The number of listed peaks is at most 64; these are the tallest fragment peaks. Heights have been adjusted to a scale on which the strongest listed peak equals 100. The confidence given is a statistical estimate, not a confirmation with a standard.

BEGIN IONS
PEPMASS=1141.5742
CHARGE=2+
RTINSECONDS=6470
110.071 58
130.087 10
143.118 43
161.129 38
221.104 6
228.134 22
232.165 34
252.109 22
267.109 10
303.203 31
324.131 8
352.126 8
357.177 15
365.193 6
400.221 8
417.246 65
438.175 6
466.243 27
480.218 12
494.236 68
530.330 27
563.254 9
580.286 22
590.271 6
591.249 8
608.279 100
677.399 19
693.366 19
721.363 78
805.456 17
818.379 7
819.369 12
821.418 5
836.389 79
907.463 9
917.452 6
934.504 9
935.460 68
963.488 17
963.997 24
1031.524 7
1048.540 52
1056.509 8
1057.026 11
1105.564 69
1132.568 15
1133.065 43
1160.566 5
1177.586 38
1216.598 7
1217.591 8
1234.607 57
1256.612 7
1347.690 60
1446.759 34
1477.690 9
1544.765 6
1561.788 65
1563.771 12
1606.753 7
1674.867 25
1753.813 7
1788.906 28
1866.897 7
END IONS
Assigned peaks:
1561.79	y14
1674.87	y15
1788.91	y16
963.49	y17^2
228.13	b2
357.18	b3
494.24	b4
608.28	b5
721.36	b6
130.09	y1-NH3
1544.77	y14-NH3
590.27	b5-H2O
591.25	b5-NH3
143.12	a1
466.24	a4
580.29	a5
693.37	a6
1132.57	p-H2O^2
1133.07	p-NH3^2
324.13	GEH internal
365.19	HNI internal
438.18	GEHN internal
110.07	imm. H
964.00	y17^2 13C
Likeliest peptide: [Carbamidomethyl]-LGEHNIEVLEGNEQFINAAK, probability 40%
Neutral mass: 2281.134 Da

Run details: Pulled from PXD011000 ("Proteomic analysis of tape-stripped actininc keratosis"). The sample derives from Homo sapiens. Cleaved with trypsin. The instrument was Q Exactive, and the fragmentation method was HCD.